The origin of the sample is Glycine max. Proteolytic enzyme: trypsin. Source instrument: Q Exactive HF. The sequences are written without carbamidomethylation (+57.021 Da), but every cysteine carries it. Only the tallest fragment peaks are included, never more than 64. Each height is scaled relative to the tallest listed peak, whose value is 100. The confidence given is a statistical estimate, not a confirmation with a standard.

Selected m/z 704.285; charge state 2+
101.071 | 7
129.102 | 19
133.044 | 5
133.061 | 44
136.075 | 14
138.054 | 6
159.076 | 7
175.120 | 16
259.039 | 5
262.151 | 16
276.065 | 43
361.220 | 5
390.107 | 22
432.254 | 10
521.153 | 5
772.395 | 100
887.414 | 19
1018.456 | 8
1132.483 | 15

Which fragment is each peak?
Imm-C(cam) 133.044, y1 175.120, y2 262.151, b2 276.065, y3 361.220, b3 390.107, y4 432.254, b4 521.153, y7 772.395, y8 887.414, y9 1018.456, y10 1132.483

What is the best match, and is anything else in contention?
DCNMDPNEAVSR
Certainty: confident, 99%
Also possible: none found